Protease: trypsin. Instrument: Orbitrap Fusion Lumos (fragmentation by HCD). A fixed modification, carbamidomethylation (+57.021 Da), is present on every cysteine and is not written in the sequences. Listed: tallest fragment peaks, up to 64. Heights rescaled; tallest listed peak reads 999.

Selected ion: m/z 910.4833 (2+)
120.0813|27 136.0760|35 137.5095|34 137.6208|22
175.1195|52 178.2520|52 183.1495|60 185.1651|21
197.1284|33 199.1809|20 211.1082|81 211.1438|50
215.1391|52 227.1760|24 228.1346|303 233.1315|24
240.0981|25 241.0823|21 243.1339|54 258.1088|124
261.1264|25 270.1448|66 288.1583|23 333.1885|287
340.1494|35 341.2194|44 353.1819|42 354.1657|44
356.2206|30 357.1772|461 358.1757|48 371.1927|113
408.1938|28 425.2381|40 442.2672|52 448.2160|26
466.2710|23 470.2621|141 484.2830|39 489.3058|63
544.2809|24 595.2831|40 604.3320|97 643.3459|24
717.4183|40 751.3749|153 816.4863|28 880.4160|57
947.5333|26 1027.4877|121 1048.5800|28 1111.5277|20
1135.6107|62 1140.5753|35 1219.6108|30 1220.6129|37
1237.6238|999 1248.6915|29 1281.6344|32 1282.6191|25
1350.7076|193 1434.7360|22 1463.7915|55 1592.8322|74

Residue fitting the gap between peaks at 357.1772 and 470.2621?
The difference is 113.0849, which corresponds to leucine or isoleucine (L/I), residue mass 113.0841.

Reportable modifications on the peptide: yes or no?
None to report.

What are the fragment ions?
120.08 [immonium F], 175.12 [y1], 183.15 [internal LP-CO], 199.18 [internal IL-CO], 211.11 [b2-NH3], 211.14 [internal LP], 215.14 [internal EI-CO], 227.18 [internal IL], 228.13 [b2], 240.10 [internal QE-H2O], 243.13 [internal EI], 258.11 [internal QE], 333.19 [y3], 340.15 [b3-NH3], 353.18 [internal QEI-H2O], 356.22 [internal EIL], 357.18 [b3], 371.19 [internal QEI], 442.27 [a4], 448.22 [y4], 470.26 [b4], 544.28 [internal PIFEG], 595.28 [y5], 643.35 [internal PIFEGV], 751.37 [y7], 880.42 [y8], 1027.49 [y9], 1140.58 [y10], 1219.61 [y11-H2O], 1220.61 [y11-H2O isotope], 1237.62 [y11], 1350.71 [y12], 1463.79 [y13], 1592.83 [y14]

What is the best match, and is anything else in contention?
VQEILPIFEGVFDTGR
How sure: 0.99
Next best: nothing close
Probably mixed in: SSIVDALSTMVIDGTLAK, charge 2, m/z 910.99; its peaks: 288.16 [b3], 489.31 [y5], 604.33 [y6], 717.42 [y7], 816.49 [y8], 1135.61 [y11], 1248.69 [y12]